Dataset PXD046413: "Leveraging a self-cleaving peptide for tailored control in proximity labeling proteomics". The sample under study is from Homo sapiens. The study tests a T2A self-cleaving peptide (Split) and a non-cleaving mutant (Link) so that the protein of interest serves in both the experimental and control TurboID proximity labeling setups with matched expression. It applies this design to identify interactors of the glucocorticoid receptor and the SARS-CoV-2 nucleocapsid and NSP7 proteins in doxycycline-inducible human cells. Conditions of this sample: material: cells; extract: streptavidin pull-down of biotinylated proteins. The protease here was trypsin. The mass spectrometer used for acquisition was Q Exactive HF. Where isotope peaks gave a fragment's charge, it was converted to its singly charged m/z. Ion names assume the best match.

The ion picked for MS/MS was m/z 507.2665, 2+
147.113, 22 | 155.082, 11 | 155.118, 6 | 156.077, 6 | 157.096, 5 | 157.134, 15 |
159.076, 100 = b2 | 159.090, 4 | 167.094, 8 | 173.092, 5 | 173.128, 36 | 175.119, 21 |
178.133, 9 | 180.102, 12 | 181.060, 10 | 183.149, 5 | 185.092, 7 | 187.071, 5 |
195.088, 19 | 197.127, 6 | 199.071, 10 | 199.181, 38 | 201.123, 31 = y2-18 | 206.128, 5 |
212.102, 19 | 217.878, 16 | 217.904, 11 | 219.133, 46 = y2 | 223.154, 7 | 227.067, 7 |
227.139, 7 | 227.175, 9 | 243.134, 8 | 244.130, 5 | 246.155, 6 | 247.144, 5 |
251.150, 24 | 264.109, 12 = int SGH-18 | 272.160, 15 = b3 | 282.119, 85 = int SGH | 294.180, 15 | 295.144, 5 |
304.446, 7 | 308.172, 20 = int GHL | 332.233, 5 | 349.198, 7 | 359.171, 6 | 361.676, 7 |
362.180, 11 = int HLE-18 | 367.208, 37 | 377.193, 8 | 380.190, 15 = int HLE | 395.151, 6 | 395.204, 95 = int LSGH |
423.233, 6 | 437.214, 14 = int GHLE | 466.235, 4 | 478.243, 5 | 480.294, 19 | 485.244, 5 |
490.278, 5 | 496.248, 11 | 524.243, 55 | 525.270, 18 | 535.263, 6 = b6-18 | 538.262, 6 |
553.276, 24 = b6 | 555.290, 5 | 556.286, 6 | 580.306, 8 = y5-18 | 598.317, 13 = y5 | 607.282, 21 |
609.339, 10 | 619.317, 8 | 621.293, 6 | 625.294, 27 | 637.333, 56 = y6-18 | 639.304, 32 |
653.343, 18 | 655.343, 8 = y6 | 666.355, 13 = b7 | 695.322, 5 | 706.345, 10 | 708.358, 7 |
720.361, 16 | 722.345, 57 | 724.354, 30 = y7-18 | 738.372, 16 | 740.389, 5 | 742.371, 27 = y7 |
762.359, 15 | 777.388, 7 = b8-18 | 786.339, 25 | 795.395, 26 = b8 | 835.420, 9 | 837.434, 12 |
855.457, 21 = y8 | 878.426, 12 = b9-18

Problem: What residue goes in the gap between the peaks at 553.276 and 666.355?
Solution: The residue matching the gap of 113.079 is leucine or isoleucine (L/I), residue mass 113.084.

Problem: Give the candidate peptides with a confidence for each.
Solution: SALSGHLETV
Confidence in the match: near certain

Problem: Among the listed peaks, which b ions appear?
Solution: b2, b3, b6, b7 and b8.

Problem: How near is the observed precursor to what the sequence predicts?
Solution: Theoretical m/z = 507.2667, thus error = -0.5 ppm.

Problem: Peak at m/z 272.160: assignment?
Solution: Assignment for m/z 272.160: b3, i.e. the first 3 residues (SAL), charge 1+.